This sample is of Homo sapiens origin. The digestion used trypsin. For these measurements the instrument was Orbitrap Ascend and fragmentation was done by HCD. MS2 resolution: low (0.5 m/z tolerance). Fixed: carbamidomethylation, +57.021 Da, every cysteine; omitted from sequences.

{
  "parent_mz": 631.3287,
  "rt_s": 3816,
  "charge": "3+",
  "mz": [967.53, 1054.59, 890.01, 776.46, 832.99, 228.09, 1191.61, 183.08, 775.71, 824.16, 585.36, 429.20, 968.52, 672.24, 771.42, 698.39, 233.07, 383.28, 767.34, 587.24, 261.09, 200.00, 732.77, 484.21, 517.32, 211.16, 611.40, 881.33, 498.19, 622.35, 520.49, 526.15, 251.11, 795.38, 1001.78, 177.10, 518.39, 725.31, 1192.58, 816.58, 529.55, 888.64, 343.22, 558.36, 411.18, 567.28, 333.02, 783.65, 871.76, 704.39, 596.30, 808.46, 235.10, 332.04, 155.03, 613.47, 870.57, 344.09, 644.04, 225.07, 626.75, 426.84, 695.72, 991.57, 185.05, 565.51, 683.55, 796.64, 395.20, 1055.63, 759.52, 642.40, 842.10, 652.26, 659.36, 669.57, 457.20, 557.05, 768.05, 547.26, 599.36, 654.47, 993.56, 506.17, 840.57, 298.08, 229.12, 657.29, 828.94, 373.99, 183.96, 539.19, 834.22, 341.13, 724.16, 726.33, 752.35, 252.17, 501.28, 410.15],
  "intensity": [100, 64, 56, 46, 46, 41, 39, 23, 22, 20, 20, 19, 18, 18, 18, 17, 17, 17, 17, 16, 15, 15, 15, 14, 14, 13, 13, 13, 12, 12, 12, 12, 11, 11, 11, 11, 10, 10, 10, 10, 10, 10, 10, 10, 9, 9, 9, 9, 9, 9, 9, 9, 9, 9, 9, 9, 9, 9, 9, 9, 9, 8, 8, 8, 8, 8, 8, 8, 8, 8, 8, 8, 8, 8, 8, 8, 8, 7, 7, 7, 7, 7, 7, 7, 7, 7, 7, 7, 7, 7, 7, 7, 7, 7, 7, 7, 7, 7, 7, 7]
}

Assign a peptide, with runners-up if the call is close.
LNLSCIHSPVVNELMR(+10) (0.99)

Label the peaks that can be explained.
y1 at 185.05 | y3 at 429.20 | y4 at 558.36 | y5 at 672.24 | y6 at 771.42 | y7 at 870.57 | y8 at 967.53 | y8 2+ at 484.21 | y9 at 1054.59 | y10 at 1191.61 | y10 2+ at 596.30 | y13 2+ at 776.46 | y14 2+ at 832.99 | y15 2+ at 890.01 | b2 at 228.09 | b3 at 341.13 | y2-H2O at 298.08 | b4-H2O at 410.15 | b4-NH3 or y3-H2O at 411.18 | y12 2+ or b13 2+ at 732.77 | y8 13C at 968.52 | y9 13C at 1055.63 | y10 13C at 1192.58

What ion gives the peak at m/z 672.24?
That's y5 at m/z 672.24, in other words the last 5 residues (NELMR), charge 1+.

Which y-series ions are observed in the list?
y1, y3, y4, y5, y6, y7, y8, y9, y10, y13, y14 and y15.